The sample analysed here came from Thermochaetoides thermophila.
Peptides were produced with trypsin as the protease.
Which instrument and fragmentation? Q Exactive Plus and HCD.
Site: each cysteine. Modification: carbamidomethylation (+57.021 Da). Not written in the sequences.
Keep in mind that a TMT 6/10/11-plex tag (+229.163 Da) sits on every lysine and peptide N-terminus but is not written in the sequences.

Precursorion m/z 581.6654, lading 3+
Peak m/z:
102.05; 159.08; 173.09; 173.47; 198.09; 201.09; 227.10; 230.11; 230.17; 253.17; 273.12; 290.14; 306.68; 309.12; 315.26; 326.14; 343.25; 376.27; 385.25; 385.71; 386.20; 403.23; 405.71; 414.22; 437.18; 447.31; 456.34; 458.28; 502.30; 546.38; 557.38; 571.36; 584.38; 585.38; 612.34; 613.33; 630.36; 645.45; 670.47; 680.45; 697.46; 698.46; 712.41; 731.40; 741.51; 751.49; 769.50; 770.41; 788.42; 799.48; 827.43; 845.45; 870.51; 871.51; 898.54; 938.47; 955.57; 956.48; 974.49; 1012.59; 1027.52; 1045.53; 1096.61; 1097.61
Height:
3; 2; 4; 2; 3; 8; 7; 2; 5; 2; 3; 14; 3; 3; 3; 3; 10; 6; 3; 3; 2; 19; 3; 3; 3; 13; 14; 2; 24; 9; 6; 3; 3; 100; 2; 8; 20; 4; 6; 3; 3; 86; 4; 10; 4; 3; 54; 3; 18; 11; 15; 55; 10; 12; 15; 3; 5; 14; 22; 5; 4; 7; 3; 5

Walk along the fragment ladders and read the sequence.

Precursor m/z = 581.6654, charge = 3+, neutral mass = 1741.974 Da.

From a start of water plus a proton (19.018), the y ions read from the C-terminal end:
y2 290.14: +271.12 = a gap that may be D + R (this step gives no order)
y3 403.23: +113.09 = L/I
y4 502.30: +99.07 = V
y5 630.36: +128.06 = Q
y6 731.40: +101.04 = T
y7 788.42: +57.02 = G
y8 845.45: +57.03 = G
y9 974.49: +129.04 = E
y10 1045.53: +71.04 = A
What is left from the last y ion to MH+: 697.45 = a gap (residues unknown)

b ladder (N-terminus first), start = proton (1.007):
b1 343.25: +342.24 = L/I with the terminal +229.16
b2 456.34: +113.09 = L/I
b3 585.38: +129.04 = E
b4 698.46: +113.08 = L/I
b5 769.50: +71.04 = A
b6 898.54: +129.04 = E
b7 955.57: +57.03 = G
b8 1012.59: +57.02 = G

Partial sequence: LLELAEGGTQVL<gap 271.12>. Mass does not tell L from I, so L stands for either.

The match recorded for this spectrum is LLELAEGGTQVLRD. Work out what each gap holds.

- RD: calculated 271.128, observed 271.12
The whole peptide comes to 1741.978 Da, against 1741.974 measured.

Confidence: 99%
Labelled peaks: 102.05 -> imm E; 159.08 -> int GT; 173.09 -> int AE-CO; 201.09 -> int AE; 230.11 -> int TQ; 230.17 -> tag ion; 273.12 -> y_2-NH3; 290.14 -> y_2; 306.68 -> y_5-H2O++; 315.26 -> a_1; 343.25 -> b_1; 385.71 -> y_7-H2O++; 386.20 -> y_3-NH3; 403.23 -> y_3; 414.22 -> y_8-H2O++; 456.34 -> b_2; 502.30 -> y_4; 557.38 -> a_3; 585.38 -> b_3; 612.34 -> y_5-H2O; 613.33 -> y_5-NH3; 630.36 -> y_5; 670.47 -> a_4; 680.45 -> b_4-H2O; 698.46 -> b_4; 731.40 -> y_6; 741.51 -> a_5; 751.49 -> b_5-H2O; 769.50 -> b_5; 770.41 -> y_7-H2O; 788.42 -> y_7; 827.43 -> y_8-H2O; 845.45 -> y_8; 898.54 -> b_6; 955.57 -> b_7; 956.48 -> y_9-H2O; 974.49 -> y_9; 1012.59 -> b_8; 1027.52 -> y_10-H2O; 1045.53 -> y_10
Probable second peptide in the scan: IDLLDAPEVVAK, charge 3, m/z 581.02; its peaks: 376.27 -> y_1; 447.31 -> y_2; 458.28 -> b_2; 546.38 -> y_3; 571.36 -> b_3; 645.45 -> y_4; 799.48 -> b_5; 870.51 -> b_6; 1096.61 -> b_8